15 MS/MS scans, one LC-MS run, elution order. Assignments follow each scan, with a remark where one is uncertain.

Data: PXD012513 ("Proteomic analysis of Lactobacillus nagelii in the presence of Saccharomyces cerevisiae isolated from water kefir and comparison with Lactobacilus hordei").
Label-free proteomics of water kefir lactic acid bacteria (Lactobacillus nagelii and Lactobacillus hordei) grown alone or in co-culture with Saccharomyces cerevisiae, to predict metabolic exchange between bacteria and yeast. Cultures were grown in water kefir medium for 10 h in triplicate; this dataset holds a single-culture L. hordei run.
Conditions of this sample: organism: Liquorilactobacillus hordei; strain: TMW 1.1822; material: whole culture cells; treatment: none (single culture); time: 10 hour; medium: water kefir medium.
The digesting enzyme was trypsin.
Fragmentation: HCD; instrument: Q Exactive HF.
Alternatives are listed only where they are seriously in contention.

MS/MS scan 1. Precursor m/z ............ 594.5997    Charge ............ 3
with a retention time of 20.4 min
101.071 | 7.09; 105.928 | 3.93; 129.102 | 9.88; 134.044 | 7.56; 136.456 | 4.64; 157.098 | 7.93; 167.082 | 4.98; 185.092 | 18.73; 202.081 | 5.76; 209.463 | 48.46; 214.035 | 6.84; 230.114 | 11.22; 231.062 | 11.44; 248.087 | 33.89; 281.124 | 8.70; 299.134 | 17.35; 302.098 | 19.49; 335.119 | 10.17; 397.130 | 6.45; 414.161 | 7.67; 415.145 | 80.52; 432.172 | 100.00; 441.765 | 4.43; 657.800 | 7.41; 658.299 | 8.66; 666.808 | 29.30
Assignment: KM(ox)KEEEAATQSTPSND
Confidence: 90%
Also possible: none in contention
Precursor mass error: -0.7 ppm
Neutral mass: 1780.777 Da
Fragment annotation: Imm-Q 101.071, y1 134.044, int PS-CO 157.098, int PS-H2O 167.082, int PS 185.092, int SN 202.081, int TQ 230.114, y2-NH3 231.062, y2 248.087, int PSN-H2O 281.124, int PSN 299.134, y3 335.119, y4-H2O 414.161, y4-NH3 415.145, y4 432.172, b12-H2O++ 666.808

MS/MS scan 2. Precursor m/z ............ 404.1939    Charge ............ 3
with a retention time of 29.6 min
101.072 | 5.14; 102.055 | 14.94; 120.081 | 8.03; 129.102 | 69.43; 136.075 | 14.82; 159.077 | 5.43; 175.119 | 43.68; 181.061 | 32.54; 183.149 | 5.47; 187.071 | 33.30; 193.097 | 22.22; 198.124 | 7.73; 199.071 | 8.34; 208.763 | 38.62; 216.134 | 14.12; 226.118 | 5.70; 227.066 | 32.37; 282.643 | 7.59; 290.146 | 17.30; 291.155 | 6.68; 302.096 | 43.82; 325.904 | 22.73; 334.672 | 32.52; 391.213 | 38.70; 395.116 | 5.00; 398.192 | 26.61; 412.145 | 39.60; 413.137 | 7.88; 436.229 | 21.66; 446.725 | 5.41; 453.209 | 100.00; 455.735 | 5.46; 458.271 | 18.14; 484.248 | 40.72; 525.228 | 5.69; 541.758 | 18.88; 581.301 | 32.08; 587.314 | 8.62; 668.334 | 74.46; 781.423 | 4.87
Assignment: QDGEISKYDR
Confidence: 99%
Also possible: none in contention
Precursor mass error: -2.2 ppm
Neutral mass: 1209.560 Da
Fragment annotation: a1 101.072, Imm-E 102.055, Imm-Y 136.075, int GE-CO 159.077, y1 175.119, int GE 187.071, int SK-H2O 198.124, int SK 216.134, b2-NH3 227.066, y4-NH3++ 282.643, y2 290.146, y4++ 291.155, int DGE 302.096, y5++ 334.672, y6++ 391.213, prec-H2O+++ 398.192, b4-H2O 412.145, y7-H2O++ 446.725, y3 453.209, y7++ 455.735, y8++ 484.248, b5-H2O 525.228, y9++ 541.758, y4 581.301, y5 668.334, y6 781.423

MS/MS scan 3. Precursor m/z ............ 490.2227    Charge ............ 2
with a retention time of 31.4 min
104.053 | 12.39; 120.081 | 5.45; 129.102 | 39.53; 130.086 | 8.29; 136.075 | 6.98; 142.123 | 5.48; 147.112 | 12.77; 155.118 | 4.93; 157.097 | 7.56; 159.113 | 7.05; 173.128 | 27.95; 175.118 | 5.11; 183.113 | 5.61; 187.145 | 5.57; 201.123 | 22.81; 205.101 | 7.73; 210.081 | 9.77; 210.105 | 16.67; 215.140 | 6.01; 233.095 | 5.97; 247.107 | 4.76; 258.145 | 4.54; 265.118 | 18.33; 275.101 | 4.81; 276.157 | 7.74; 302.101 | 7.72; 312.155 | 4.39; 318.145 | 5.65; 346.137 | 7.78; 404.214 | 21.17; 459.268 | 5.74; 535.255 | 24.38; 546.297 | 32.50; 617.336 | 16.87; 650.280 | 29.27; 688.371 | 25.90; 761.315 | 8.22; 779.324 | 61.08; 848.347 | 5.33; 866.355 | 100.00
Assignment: LSEDMGAEK
Confidence: 99%
Also possible: none in contention
Precursor mass error: -2.0 ppm
Neutral mass: 978.431 Da
Fragment annotation: Imm-M 104.053, y1-H2O 129.102, y1-NH3 130.086, y1 147.112, a2 173.128, b2-H2O 183.113, b2 201.123, y2-H2O 258.145, y2 276.157, b3-H2O 312.155, y4 404.214, y5 535.255, y6 650.280, y7-H2O 761.315, y7 779.324, y8-H2O 848.347, y8 866.355
Looks chimeric with: EYAASGINR, 2+, precursor 490.74. Ions: y1 175.118, y4 459.268, y5 546.297, y6 617.336, y7 688.371

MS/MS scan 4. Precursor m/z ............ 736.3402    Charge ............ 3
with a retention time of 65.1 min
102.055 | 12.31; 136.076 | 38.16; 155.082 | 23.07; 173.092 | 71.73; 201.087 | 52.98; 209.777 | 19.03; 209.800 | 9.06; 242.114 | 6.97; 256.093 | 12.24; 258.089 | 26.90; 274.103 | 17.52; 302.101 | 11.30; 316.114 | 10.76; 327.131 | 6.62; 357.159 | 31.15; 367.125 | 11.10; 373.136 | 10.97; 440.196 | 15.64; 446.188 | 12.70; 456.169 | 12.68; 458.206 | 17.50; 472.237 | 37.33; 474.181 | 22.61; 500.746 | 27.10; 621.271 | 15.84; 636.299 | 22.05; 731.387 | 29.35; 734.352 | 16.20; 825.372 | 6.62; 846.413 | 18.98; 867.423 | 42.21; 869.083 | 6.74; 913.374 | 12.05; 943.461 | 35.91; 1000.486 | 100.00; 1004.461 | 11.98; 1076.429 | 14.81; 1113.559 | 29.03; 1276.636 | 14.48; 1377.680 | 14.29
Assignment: TDQELQYESLSEEMTYLK
Confidence: 60%
Also possible: AEDGTPC(cam)VTYIGPNGAGHYVK at M+1 (20%)
More than one peptide fits the precursor and some of the fragments.
Neutral mass: 2205.999 Da
Fragment annotation (first sequence): Imm-E 102.055, Imm-Y 136.076, b3-H2O 327.131, a4 446.188, b4-H2O 456.169, b4 474.181, y8++ 500.746, y14++ 867.423, y9 1113.559

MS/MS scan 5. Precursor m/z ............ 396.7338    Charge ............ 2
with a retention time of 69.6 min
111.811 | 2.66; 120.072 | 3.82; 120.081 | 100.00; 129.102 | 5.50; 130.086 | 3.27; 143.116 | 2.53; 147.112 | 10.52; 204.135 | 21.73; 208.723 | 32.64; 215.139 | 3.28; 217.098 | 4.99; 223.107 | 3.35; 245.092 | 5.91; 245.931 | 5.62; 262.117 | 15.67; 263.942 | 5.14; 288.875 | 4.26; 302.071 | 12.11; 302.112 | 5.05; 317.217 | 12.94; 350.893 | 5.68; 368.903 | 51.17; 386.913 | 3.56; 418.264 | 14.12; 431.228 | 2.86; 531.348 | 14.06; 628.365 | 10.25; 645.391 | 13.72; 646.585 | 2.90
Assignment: FNLTLGK
Confidence: 99%
Also possible: none in contention
Precursor mass error: -1.4 ppm
Neutral mass: 791.453 Da
Fragment annotation: Imm-F 120.081, y1-H2O 129.102, y1-NH3 130.086, y1 147.112, y2 204.135, int LT 215.139, b2-NH3 245.092, b2 262.117, y3 317.217, y4 418.264, y5 531.348, y6-NH3 628.365, y6 645.391

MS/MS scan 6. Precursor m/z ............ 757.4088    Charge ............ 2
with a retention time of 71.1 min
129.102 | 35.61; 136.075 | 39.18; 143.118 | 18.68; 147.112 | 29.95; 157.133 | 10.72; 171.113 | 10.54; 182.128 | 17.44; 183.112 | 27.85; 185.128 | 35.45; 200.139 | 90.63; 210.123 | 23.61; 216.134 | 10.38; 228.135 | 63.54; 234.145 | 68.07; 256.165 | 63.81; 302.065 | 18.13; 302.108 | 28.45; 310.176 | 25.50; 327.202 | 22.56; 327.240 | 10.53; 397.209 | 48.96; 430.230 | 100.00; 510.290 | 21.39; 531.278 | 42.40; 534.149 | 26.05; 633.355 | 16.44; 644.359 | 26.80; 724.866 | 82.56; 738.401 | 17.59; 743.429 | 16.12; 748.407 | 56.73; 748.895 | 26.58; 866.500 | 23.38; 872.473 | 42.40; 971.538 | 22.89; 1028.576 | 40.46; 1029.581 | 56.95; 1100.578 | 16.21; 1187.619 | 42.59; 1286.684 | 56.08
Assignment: QVVSEVEVLTPEGK
Confidence: 99%
Also possible: none in contention
Precursor mass error: -0.3 ppm
Neutral mass: 1512.803 Da
Fragment annotation: y1-H2O 129.102, y1 147.112, a2 200.139, b2-H2O 210.123, b2 228.135, b3-NH3 310.176, b3 327.202, b4-NH3 397.209, y4 430.230, y5 531.278, y6 644.359, y7 743.429, prec-H2O++ 748.407, prec-NH3++ 748.895, y8 872.473, y9 971.538, y10 1100.578, y11 1187.619, y12 1286.684

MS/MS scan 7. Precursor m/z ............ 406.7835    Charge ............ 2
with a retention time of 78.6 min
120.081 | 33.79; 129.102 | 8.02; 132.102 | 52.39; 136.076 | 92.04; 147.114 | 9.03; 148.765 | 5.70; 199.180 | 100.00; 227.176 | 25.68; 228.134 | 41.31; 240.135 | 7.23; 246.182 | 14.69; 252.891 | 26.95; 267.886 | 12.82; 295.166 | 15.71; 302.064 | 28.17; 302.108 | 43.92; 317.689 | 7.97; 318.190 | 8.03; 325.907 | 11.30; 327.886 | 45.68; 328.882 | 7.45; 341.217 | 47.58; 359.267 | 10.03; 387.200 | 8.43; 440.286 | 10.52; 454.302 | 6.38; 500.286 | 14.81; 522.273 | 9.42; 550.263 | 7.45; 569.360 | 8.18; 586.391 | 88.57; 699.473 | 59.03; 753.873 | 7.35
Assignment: IINLLVK
Confidence: 98%
Also possible: none in contention
Precursor mass error: -0.8 ppm
Neutral mass: 811.552 Da
Fragment annotation: y1-H2O 129.102, y1 147.114, a2 199.180, b2 227.176, int IN 228.134, y2 246.182, b3 341.217, y3 359.267, int NLLV 440.286, b4 454.302, y5-NH3 569.360, y5 586.391, y6 699.473

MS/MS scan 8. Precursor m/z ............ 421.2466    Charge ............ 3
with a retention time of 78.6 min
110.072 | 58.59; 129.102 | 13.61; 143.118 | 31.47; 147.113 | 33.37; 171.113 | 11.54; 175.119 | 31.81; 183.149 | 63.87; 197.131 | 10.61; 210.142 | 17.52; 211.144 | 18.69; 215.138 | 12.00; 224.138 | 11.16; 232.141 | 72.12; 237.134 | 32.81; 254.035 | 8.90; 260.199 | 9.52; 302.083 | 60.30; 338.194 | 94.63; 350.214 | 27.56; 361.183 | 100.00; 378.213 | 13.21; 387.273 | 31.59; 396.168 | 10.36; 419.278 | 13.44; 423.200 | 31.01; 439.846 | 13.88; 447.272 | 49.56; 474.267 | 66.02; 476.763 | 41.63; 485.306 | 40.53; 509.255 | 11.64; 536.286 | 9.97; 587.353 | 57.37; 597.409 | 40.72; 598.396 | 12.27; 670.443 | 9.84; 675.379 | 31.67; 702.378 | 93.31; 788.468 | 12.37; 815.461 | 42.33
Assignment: PIVHIDLIEGR
Confidence: 99%
Also possible: none in contention
Precursor mass error: -0.8 ppm
Neutral mass: 1260.718 Da
Fragment annotation: Imm-H 110.072, y1 175.119, a2 183.149, b2 211.144, b4++ 224.138, y2 232.141, int VH 237.134, b6++ 338.194, y3 361.183, a4 419.278, b4 447.272, y4 474.267, y8++ 476.763, y5 587.353, b6 675.379, y6 702.378, b7 788.468, y7 815.461
Looks chimeric with: DHGLLQPIIVR, 3+, precursor 420.92. Ions: y3 387.273, b4 423.200, b5 536.286, y5 597.409

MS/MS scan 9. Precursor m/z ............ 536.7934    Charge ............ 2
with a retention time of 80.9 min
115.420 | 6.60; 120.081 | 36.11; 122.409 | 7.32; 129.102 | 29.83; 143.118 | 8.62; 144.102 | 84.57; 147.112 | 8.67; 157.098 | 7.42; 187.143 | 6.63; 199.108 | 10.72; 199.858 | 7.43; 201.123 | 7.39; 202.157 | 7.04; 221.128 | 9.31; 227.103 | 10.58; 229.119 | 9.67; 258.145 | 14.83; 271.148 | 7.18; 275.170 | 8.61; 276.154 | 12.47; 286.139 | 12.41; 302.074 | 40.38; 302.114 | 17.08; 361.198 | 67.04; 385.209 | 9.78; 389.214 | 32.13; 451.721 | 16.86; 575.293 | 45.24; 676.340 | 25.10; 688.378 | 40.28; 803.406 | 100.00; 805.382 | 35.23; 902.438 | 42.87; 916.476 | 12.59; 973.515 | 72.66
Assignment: VGIDLWNGAK
Confidence: 99%
Also possible: none in contention
Precursor mass error: +0.9 ppm
Neutral mass: 1071.572 Da
Fragment annotation: a2 129.102, y1 147.112, b2 157.098, y2-NH3 201.123, int ID 229.119, y3-NH3 258.145, y3 275.170, int GID 286.139, b4 385.209, y4 389.214, y5 575.293, y6 688.378, y7 803.406, y8 916.476, y9 973.515

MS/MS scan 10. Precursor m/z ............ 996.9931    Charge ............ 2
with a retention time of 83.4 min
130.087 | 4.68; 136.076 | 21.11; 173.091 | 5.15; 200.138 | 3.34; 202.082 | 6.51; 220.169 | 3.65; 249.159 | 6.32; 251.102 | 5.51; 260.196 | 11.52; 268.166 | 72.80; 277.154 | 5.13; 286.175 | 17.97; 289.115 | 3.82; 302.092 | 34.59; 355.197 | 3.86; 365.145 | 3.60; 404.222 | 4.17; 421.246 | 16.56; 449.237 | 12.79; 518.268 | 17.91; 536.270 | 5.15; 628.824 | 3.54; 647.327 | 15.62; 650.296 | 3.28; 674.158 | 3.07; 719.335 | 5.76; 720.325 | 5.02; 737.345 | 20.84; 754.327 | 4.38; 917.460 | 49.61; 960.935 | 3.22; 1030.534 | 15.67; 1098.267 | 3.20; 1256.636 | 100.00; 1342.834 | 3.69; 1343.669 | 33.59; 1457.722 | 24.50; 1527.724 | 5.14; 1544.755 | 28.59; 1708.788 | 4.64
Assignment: ATIYSNSPEIGNVEEELK
Confidence: 99%
Also possible: none in contention
Precursor mass error: +1.4 ppm
Neutral mass: 1991.972 Da
Fragment annotation: y1-NH3 130.087, Imm-Y 136.076, b2 173.091, int SN 202.082, int IY-CO 249.159, int YS 251.102, y2 260.196, b3-H2O 268.166, int IY 277.154, b3 286.175, int SNS 289.115, int YSN 365.145, a4 421.246, b4 449.237, b5-H2O 518.268, b5 536.270, y11++ 628.824, y5 647.327, b7-H2O 719.335, b7-NH3 720.325, b7 737.345, y8 917.460, y9 1030.534, y11 1256.636, y12 1343.669, y13 1457.722, y14-NH3 1527.724, y14 1544.755

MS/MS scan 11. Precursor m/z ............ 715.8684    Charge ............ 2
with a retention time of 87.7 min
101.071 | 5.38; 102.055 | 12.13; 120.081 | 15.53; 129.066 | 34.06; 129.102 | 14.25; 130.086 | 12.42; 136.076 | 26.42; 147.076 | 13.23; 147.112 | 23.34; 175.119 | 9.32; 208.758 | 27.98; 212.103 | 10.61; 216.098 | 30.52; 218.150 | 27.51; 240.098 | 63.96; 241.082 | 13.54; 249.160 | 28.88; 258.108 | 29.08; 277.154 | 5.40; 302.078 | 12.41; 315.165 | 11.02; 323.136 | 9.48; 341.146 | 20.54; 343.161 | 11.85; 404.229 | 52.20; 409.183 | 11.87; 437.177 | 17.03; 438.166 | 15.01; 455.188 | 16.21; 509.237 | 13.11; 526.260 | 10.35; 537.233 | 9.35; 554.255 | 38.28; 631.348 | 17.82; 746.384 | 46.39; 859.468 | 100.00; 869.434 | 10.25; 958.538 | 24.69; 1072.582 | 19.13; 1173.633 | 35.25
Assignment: EQTNVLDNIWAK
Confidence: 99%
Also possible: none in contention
Precursor mass error: +1.5 ppm
Neutral mass: 1429.722 Da
Fragment annotation: Imm-Q 101.071, a1 102.055, y1-H2O 129.102, y1-NH3 130.086, y1 147.112, int TN 216.098, y2 218.150, b2-H2O 240.098, b2-NH3 241.082, b2 258.108, int TNV 315.165, b3-H2O 341.146, int LDN 343.161, y3 404.229, b4-H2O 455.188, b5-H2O 554.255, y5 631.348, y6 746.384, y7 859.468, y8 958.538, y9 1072.582, y10 1173.633

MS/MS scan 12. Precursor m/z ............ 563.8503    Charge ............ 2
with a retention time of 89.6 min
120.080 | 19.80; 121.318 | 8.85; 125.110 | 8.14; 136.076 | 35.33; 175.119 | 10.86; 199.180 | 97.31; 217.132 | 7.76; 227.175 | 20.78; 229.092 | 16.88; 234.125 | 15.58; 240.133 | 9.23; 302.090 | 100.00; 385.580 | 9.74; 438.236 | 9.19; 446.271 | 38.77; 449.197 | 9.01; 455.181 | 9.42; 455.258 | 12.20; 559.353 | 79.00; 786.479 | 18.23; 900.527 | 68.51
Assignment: LINNLISLAR
Confidence: 99%
Also possible: none in contention
Precursor mass error: -0.8 ppm
Neutral mass: 1125.686 Da
Fragment annotation: y1 175.119, a2 199.180, b2 227.175, int NN 229.092, b4-NH3 438.236, y4 446.271, b4 455.258, y5 559.353, y7 786.479, y8 900.527

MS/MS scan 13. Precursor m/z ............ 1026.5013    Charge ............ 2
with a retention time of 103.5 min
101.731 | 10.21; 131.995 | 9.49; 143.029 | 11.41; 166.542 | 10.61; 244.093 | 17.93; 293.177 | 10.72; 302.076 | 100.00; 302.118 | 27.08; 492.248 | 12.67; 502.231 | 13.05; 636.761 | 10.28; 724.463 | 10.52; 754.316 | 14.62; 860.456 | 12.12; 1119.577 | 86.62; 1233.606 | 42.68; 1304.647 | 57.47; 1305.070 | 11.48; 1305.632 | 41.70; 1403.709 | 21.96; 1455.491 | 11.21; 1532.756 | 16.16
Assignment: EGGLYEVANPSEIFLEER
Confidence: 90%
Also possible: none in contention
Precursor mass error: +1.6 ppm
Neutral mass: 2050.988 Da
Fragment annotation: b3 244.093, b5-H2O 502.231, y9 1119.577, y10 1233.606, y11 1304.647, y12 1403.709, y13 1532.756

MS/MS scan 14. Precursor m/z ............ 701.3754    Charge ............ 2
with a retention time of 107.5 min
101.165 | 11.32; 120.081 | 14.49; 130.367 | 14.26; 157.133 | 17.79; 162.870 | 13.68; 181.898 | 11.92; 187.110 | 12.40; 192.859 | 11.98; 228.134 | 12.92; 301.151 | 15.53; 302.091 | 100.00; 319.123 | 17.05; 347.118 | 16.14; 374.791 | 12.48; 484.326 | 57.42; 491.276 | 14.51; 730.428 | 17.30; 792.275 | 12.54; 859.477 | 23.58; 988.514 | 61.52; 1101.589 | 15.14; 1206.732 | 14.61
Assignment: VSNIEEIVEELK
Confidence: 90%
Also possible: none in contention
Precursor mass error: -2.6 ppm
Neutral mass: 1400.736 Da
Fragment annotation: b2 187.110, b3 301.151, y6 730.428, y7 859.477, y8 988.514, y9 1101.589

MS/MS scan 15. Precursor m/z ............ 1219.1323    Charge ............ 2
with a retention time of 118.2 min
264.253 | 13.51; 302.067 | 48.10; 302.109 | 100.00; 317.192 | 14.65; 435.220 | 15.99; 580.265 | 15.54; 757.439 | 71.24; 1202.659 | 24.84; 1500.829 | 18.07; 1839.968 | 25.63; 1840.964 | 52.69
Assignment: VYATYPIEAGGINSMIPIMVAAR
Confidence: 90%
Also possible: none in contention
Precursor mass error: -1.8 ppm
Neutral mass: 2436.250 Da
Fragment annotation: y3 317.192, b4 435.220, b5-H2O 580.265, y7 757.439, y11 1202.659, y15 1500.829, y18 1839.968, y18 isotope 1840.964